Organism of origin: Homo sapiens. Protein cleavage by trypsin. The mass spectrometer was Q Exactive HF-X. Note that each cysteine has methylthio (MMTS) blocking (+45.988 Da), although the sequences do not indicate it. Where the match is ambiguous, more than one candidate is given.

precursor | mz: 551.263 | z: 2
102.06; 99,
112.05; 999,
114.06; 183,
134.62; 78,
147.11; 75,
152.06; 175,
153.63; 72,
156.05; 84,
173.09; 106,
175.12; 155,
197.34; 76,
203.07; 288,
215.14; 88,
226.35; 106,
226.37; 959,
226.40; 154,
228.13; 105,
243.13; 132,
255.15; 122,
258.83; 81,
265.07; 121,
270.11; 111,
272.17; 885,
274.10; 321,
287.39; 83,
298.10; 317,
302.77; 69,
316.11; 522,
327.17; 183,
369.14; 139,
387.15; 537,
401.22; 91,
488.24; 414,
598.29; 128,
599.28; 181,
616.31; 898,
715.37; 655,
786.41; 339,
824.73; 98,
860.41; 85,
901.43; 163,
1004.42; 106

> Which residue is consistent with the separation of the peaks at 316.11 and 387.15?
Gap of 71.04 observed, consistent with residue mass 71.04 for alanine (A).

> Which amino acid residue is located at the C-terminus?
R, that is, arginine.

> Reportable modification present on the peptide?
Yep: acetylation on the N-terminus.

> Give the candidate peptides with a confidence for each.
1. [Acetyl]-ASDAVQSEPR (prob. 0.99)

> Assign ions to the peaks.
102.06 Imm-E
114.06 b1
173.09 a2
175.12 y1
203.07 internal SD
228.13 internal VQ
255.15 y2-NH3
272.17 y2
274.10 internal SDA
298.10 b3-H2O
316.11 b3
369.14 b4-H2O
387.15 b4
401.22 y3
488.24 y4
598.29 y5-H2O
599.28 y5-NH3
616.31 y5
715.37 y6
786.41 y7
901.43 y8

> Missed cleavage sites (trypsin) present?
The peptide contains none.

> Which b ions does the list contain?
b1, b3 and b4.